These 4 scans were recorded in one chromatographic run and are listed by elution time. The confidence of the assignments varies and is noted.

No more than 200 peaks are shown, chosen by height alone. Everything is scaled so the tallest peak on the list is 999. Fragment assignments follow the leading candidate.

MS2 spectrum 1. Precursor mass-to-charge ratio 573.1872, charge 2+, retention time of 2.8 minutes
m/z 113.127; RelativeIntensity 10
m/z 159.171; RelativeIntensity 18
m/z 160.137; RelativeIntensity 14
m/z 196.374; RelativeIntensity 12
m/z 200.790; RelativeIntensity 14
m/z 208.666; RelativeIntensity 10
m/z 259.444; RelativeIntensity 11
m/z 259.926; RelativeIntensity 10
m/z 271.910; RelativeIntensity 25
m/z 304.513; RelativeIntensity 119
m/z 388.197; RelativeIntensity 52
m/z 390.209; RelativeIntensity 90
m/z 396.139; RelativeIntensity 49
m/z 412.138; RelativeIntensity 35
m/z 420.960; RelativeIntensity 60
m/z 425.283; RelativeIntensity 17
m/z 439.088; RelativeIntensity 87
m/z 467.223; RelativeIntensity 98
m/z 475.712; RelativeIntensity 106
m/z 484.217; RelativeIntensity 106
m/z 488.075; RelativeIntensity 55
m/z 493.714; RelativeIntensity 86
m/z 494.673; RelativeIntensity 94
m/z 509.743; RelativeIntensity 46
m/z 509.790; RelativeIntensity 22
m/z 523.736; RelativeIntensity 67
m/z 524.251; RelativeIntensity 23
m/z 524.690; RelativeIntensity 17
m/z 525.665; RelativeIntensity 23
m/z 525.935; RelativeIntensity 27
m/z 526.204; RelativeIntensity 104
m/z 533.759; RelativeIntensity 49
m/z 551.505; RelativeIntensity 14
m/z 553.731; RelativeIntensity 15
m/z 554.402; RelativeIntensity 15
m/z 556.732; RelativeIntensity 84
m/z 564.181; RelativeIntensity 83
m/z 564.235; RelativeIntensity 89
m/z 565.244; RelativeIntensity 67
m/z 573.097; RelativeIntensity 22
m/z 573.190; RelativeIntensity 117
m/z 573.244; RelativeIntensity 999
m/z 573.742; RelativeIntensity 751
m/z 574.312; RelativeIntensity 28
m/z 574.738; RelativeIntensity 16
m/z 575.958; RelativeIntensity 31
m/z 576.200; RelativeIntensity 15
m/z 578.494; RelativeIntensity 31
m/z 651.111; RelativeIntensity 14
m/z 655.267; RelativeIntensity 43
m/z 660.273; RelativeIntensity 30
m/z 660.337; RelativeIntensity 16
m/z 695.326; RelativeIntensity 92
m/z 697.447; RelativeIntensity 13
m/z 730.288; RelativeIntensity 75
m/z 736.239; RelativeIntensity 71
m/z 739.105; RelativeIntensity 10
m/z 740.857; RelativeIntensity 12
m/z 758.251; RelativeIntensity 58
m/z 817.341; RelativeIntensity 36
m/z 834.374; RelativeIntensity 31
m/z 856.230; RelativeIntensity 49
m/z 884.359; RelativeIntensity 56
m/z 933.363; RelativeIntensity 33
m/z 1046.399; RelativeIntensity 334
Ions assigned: 655.27 -> y5; 856.23 -> b6; 758.25 -> b6-98; 564.18 -> p-18(2+); 573.19 -> p(2+)
Possible sequences:
1. S(+79.97)RS(+79.97)SYDDR (confidence 0.80)
2. something unlisted (confidence 0.20)

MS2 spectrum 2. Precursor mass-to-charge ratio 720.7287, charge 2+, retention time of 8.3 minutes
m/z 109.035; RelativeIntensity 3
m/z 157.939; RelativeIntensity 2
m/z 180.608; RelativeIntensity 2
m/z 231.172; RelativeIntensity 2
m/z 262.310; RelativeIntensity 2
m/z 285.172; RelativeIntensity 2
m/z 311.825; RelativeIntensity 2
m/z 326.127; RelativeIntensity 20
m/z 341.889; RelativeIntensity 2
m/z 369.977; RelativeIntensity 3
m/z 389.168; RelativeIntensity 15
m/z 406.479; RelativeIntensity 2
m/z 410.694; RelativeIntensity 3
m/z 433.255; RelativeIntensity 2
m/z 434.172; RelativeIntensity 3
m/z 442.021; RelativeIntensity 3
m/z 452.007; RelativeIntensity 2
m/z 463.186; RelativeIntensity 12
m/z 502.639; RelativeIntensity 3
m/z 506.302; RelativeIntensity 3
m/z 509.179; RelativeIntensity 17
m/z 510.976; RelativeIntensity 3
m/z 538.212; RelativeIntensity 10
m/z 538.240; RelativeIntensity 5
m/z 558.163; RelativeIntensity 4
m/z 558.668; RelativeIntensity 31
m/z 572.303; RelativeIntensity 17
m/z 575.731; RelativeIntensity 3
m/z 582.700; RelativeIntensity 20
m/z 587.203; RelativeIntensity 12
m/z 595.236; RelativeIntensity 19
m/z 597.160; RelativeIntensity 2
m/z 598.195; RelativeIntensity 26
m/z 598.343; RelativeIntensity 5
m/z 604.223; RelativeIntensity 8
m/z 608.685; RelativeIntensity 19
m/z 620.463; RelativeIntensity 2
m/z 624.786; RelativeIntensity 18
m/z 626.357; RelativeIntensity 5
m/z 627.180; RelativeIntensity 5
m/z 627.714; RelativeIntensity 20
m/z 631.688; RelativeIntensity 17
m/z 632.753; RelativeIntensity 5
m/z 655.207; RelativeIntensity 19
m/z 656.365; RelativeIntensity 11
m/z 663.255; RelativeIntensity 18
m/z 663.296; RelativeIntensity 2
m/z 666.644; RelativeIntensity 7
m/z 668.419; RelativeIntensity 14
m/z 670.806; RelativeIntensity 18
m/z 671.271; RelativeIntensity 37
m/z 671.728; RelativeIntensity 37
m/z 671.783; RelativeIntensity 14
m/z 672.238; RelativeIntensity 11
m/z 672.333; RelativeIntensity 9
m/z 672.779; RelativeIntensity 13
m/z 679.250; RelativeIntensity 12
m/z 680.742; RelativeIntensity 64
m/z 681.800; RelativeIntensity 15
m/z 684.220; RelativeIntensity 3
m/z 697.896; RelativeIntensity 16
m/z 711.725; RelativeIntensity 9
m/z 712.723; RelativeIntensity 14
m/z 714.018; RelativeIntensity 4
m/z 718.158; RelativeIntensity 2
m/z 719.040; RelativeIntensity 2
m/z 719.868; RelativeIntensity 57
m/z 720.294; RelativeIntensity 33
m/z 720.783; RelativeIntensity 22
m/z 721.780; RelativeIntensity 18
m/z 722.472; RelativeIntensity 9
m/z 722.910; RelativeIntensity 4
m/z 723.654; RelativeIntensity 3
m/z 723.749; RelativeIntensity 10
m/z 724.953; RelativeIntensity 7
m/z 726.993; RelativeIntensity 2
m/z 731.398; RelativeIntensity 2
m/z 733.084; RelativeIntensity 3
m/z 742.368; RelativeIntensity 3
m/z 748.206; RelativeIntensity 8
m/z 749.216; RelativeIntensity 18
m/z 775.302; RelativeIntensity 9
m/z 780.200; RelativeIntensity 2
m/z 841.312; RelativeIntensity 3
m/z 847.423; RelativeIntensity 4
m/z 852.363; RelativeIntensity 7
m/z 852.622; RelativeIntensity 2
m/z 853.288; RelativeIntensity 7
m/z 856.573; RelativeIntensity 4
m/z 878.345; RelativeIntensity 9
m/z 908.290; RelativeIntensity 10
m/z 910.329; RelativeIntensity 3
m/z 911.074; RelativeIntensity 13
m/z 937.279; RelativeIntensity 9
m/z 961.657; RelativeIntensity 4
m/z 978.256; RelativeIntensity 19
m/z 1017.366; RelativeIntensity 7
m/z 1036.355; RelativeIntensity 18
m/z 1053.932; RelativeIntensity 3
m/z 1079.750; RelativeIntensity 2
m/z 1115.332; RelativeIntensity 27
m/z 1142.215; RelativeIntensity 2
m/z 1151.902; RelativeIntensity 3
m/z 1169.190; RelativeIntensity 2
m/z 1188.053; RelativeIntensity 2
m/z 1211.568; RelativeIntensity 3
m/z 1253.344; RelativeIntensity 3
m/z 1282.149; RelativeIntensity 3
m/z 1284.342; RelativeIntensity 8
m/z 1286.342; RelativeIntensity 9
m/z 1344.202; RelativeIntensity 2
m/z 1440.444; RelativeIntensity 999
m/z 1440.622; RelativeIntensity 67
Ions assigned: 748.21 -> y4; 978.26 -> y6; 1115.33 -> y7; 558.16 -> y7(2+); 655.21 -> y9(2+); 326.13 -> b3; 463.19 -> b4; 671.73 -> p-98(2+); 711.73 -> p-18(2+); 1440.44 -> p
Possible sequences:
1. MGHHDDY(+79.97)Y(+79.97)SR (confidence 0.45)
2. MGHHDDY(+79.97)YS(+79.97)R (confidence 0.30)
3. MGHHDDYY(+79.97)S(+79.97)R (confidence 0.15)
Localization is not certain.

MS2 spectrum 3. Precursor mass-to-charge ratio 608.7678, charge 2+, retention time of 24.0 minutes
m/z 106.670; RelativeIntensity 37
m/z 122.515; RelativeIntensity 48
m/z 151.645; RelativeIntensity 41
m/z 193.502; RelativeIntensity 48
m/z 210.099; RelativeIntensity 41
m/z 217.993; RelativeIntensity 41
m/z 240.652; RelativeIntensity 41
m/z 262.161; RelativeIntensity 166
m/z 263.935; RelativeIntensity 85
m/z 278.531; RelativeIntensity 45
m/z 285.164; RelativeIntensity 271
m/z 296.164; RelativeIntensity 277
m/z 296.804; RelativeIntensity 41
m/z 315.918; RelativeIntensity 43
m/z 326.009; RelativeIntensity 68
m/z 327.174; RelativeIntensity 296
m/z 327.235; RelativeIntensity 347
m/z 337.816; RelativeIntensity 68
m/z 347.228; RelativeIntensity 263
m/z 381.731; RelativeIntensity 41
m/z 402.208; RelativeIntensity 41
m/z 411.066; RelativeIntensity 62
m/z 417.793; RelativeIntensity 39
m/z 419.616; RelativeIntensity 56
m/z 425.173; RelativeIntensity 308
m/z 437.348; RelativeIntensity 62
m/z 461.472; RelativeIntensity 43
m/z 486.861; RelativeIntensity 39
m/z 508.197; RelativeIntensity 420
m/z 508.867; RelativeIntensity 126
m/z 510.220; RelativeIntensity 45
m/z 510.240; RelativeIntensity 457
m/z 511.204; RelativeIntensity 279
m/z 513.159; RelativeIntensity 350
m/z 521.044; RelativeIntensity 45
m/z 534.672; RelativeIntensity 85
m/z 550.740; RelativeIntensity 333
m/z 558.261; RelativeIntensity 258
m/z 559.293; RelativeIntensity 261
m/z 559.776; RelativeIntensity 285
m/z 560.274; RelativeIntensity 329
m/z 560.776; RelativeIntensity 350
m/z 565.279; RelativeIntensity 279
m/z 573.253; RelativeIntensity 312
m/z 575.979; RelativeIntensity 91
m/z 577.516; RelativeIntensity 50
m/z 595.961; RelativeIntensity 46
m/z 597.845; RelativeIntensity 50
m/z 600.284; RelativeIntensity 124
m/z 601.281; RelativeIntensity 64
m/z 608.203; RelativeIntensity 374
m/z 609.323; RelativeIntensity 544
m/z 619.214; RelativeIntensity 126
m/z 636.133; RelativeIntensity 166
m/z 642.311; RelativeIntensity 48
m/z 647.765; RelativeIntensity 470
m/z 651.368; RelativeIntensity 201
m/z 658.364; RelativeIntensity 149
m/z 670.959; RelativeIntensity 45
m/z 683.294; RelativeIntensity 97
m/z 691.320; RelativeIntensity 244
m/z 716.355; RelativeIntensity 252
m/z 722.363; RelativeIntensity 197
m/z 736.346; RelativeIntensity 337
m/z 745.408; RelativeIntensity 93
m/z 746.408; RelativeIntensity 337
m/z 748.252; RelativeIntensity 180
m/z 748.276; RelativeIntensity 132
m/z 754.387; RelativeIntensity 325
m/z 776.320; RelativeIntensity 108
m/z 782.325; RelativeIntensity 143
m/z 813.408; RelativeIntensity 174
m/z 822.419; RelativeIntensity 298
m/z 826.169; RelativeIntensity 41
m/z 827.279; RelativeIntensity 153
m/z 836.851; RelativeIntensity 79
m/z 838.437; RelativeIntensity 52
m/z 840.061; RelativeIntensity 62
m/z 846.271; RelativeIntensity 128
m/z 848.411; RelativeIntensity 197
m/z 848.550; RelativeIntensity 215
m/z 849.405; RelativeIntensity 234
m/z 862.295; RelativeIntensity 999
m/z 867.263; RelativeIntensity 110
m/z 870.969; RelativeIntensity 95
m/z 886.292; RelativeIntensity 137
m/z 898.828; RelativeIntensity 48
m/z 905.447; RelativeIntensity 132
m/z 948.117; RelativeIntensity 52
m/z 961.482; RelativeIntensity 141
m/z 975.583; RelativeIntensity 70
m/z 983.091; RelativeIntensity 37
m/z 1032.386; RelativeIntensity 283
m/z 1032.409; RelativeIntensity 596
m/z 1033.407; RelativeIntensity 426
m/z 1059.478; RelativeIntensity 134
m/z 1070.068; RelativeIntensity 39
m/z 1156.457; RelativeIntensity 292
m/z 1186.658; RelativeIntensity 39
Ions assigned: 619.21 -> y4; 748.25 -> y5; 862.30 -> y6; 1032.41 -> y8; 573.25 -> y9(2+); 508.20 -> y8-17(2+); 559.78 -> p-98(2+); 560.27 -> p-98(2+) M+1; 560.78 -> p-98(2+) M+2; 1033.41 -> y8 M+1
Possible sequences:
1. ALGLNENDY(+79.97)K (confidence 0.99)

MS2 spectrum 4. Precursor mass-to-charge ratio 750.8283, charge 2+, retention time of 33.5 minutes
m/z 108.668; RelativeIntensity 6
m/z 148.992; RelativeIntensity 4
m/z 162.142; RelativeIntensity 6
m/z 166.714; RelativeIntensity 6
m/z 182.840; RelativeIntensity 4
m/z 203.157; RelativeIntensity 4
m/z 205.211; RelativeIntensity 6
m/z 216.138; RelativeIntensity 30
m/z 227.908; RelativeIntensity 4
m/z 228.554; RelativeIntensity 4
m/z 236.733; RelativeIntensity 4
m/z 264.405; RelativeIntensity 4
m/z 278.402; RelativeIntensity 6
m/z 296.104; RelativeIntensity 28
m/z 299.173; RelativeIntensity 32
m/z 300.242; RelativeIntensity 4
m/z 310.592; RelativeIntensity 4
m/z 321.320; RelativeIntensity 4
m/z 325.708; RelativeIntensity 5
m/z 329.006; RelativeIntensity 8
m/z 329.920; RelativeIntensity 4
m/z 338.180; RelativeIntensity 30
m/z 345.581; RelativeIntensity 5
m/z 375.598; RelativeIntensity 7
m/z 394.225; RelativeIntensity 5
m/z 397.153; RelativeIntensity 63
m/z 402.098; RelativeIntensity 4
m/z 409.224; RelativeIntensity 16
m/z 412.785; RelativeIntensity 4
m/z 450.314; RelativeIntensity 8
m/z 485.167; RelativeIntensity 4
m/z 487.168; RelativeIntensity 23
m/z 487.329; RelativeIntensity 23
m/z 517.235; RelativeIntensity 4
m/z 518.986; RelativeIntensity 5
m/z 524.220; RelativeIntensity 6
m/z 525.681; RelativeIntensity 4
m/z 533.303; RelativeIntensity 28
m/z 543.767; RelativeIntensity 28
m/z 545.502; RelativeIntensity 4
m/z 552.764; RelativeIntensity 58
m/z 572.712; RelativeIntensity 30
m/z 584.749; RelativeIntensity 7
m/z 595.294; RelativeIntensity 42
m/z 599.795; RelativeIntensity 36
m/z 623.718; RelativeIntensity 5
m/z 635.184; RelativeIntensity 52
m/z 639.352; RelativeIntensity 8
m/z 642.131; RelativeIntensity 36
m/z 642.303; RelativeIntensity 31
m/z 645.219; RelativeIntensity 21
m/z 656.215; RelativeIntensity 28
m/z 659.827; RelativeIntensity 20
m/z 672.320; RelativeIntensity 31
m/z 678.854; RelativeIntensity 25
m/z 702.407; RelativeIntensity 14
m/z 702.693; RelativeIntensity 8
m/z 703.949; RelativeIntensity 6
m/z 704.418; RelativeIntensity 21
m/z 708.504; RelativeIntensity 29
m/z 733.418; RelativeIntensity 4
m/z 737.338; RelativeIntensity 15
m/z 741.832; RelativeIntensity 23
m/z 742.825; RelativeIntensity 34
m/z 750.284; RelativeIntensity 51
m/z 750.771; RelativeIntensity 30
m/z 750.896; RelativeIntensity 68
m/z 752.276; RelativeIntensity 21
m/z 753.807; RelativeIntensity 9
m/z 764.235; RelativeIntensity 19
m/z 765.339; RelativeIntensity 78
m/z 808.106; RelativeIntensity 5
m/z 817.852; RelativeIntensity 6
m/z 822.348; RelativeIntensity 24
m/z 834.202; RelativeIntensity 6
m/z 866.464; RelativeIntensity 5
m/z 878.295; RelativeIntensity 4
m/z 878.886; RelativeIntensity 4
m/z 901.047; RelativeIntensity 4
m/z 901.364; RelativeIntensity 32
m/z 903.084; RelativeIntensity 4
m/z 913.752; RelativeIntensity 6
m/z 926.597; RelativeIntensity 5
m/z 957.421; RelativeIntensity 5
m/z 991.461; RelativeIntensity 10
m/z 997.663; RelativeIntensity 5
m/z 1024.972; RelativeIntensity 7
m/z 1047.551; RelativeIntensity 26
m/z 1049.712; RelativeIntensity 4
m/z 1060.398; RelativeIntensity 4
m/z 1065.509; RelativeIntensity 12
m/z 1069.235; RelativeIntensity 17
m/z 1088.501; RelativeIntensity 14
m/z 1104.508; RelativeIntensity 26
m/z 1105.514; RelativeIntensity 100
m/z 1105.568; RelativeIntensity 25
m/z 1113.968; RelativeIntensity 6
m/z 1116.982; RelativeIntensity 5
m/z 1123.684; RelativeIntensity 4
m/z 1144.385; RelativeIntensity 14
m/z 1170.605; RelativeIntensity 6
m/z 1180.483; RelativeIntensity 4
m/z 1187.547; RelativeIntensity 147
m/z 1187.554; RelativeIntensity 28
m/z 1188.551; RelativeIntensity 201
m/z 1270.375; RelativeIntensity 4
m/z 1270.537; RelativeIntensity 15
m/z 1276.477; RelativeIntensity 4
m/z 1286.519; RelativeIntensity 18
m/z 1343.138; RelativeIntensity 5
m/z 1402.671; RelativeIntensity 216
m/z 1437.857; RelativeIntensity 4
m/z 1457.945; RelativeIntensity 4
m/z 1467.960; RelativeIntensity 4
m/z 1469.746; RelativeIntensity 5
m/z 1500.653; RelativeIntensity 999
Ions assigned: 338.18 -> y2; 409.22 -> y3; 765.34 -> y5; 1104.51 -> y8; 552.76 -> y8(2+); 216.14 -> b2; 397.15 -> b3; 543.77 -> y8-18(2+); 1187.55 -> y9-98; 299.17 -> b3-98; 1065.51 -> b9-98; 741.83 -> p-18(2+); 1188.55 -> y9-98 M+1
Possible sequences:
1. SKT(+79.97)PEIY(+79.97)LAYR (confidence 0.80)
2. S(+79.97)KTPEIY(+79.97)LAYR (confidence 0.15)
Localization is not certain.

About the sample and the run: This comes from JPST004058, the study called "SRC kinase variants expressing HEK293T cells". The sample material stems from Homo sapiens. Sample conditions: strain: HEK293T; material: cell lysate; extract: TiO2 phosphopeptide enrichment. Proteins were subjected to digestion with trypsin.